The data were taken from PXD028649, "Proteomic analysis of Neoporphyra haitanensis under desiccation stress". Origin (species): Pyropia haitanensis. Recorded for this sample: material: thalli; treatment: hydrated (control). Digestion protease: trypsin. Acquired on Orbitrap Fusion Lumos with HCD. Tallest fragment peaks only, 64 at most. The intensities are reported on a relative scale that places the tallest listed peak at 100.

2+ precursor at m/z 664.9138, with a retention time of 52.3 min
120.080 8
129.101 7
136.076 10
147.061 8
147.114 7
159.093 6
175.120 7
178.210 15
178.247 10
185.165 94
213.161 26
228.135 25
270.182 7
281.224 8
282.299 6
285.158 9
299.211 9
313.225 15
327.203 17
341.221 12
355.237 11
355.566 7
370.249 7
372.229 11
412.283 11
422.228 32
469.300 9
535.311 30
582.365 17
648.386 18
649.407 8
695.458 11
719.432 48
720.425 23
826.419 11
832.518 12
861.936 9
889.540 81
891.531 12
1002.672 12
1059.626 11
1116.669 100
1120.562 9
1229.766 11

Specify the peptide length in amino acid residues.
The peptide has 14 residues.

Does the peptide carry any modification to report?
No, none.

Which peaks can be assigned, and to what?
- 147.11: y1
- 185.17: a2
- 213.16: b2
- 228.14: int LGG
- 270.18: b3
- 285.16: int GGLG
- 299.21: a4
- 327.20: b4
- 341.22: int LGGL
- 355.24: int LGIA
- 422.23: y4
- 535.31: y5
- 719.43: y7
- 832.52: y8
- 889.54: y9
- 1116.67: y12
- 1229.77: y13

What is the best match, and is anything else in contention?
{"VLGGLGIALISTSK": "99%"}

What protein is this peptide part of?
Small ribosomal subunit protein uS8c (rps8, M9PR76), residues 89 to 102.

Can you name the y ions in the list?
y1, y4, y5, y7, y8, y9, y12 and y13.

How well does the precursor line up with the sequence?
Calculated m/z: 664.9110; error: +4.2 ppm.

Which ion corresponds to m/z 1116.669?
The identity of the m/z 1116.669 peak is y12: the last 12 residues (GGLGIALISTSK), charge 1+.